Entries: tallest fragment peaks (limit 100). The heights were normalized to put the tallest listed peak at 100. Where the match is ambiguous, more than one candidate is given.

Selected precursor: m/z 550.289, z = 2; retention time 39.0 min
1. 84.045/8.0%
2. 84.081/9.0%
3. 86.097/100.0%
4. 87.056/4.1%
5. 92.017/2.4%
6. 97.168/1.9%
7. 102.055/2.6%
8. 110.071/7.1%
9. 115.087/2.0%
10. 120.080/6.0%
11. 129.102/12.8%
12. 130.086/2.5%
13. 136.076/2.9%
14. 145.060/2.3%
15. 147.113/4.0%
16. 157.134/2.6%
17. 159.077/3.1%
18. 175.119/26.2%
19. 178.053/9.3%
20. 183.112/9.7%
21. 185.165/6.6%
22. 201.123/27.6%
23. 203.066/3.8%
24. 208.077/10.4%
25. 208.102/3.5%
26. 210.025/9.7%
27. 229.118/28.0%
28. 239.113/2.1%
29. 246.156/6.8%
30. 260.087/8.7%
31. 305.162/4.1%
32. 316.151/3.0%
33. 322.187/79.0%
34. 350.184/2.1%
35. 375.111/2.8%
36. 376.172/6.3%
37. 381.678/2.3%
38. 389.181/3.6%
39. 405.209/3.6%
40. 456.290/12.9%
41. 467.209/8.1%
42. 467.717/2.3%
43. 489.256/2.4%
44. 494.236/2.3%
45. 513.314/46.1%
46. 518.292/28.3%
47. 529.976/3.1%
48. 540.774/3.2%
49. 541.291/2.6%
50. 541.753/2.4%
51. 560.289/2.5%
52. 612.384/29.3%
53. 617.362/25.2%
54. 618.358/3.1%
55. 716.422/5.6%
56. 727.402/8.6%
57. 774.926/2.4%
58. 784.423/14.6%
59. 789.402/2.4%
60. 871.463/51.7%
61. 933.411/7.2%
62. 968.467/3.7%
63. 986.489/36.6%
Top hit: IDSGDVGPLAR
Estimated probability: 99%
Other contenders: none
Formula: C46H78N14O17; Intensity explained: 56%; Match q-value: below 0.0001; Source protein: Nicotinate phosphoribosyltransferase (RAM_39655, A0A9R0P4V8); Neutral mass: 1098.563 Da
What each peak is: 175.119 = y1; 246.156 = y2; 456.290 = y4; 513.314 = y5; 612.384 = y6; 727.402 = y7; 784.423 = y8; 871.463 = y9; 986.489 = y10; 229.118 = b2; 316.151 = b3; 201.123 = a2; 541.291 = prec-H2O 2+; 145.060 = SG internal; 203.066 = DS internal; 260.087 = DSG internal; 375.111 = DSGD internal; 86.097 = Imm-L/I

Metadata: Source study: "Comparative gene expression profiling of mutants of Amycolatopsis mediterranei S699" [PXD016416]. Sample from Amycolatopsis mediterranei S699. The sample: material: cells. The proteins were cleaved with trypsin. The experiment used Q Exactive as its mass spectrometer.